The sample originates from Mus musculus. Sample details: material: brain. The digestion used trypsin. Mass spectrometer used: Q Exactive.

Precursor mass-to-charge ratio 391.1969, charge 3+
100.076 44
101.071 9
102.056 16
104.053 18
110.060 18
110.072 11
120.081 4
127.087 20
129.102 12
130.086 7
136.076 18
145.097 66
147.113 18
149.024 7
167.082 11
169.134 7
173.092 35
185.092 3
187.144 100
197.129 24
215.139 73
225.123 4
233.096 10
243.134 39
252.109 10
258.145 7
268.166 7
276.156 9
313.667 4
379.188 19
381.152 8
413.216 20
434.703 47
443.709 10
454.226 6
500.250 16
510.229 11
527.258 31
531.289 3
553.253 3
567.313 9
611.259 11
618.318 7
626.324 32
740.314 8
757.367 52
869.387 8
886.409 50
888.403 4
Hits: {"ATLEMVNHEK": "very high, 99%"}
Molecular formula: C49H82N14O17S | Precursor mass error: -1.2 ppm | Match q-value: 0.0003
Fragment matches:
- 102.06: imm(E)
- 104.05: imm(M)
- 110.07: imm(H)
- 129.10: y1-H2O
- 130.09: y1-NH3
- 145.10: a2
- 147.11: y1
- 173.09: b2
- 187.14: int(TL-CO)
- 197.13: int(TL-H2O)
- 215.14: int(TL)
- 225.12: int(LE-H2O)
- 243.13: int(LE)
- 252.11: int(NH)
- 258.15: y2-H2O
- 268.17: b3-H2O
- 276.16: y2
- 313.67: y5^2
- 379.19: y6^2
- 381.15: int(NHE)
- 413.22: y3
- 434.70: y7-H2O^2
- 443.71: y7^2
- 500.25: y8^2
- 510.23: y4-NH3
- 527.26: y4
- 626.32: y5
- 757.37: y6
- 869.39: y7-NH3
- 886.41: y7